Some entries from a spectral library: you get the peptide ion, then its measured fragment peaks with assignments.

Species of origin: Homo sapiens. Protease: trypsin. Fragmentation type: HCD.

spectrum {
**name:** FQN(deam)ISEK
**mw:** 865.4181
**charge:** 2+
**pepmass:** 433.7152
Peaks
110.071(14)
120.081(100) Imm-F
120.090(4)
129.103(21) y1-H2O
130.086(6) y1-NH3
136.075(9)
147.113(21) y1
149.023(10)
165.102(31)
166.062(5)
175.119(9)
183.112(3) int(IS-H2O)
201.124(4) int(IS)
208.953(25)
210.950(42)
212.947(4)
234.124(4)
242.082(5)
251.151(6)
258.144(4) y2-H2O
259.108(6) b2-NH3
276.133(16) b2
320.920(9)
322.918(8)
338.068(4)
339.621(3)
363.024(3)
363.186(26) y3
377.116(5)
415.042(3)
476.271(17) y4
493.719(3)
590.306(3)
591.299(55) y5
609.291(3)
652.146(3)
701.347(12) y6-H2O
702.330(29) y6-NH3
719.357(5) y6
855.687(3)
}
Confidence in the match: 99%

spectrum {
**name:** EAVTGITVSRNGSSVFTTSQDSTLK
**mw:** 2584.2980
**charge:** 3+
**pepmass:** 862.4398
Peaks
120.081(15) Imm-F
136.076(23)
173.092(26) a2
183.076(18) b2-H2O
201.087(85) b2
201.123(13) int(VT)
254.150(20)
282.144(16) b3-H2O
300.156(25) b3
334.140(31)
352.151(31)
383.192(25) b4-H2O
401.202(14) b4
422.204(25)
440.215(24) b5-H2O
448.276(27) y4
458.224(14) b5
465.233(20)
563.303(14) y5
571.312(14) b6
671.338(12) b14-H2O^2
778.395(40) y7
879.442(48) y8
907.948(29) y17^2
957.488(16) y18^2
957.983(30) y18^2 isotope
980.490(66) y9
987.344(34)
1008.006(100) y19^2
1064.551(23) y20^2
1065.051(33) y20^2 isotope
1074.379(22)
1093.058(74) y21^2
1127.558(66) y10
1135.072(19) y22-NH3^2
1143.585(91) y22^2
1161.409(76)
1193.123(14) y23^2
1193.617(24) y23^2 isotope
1260.477(29)
}
Confidence in the match: 99%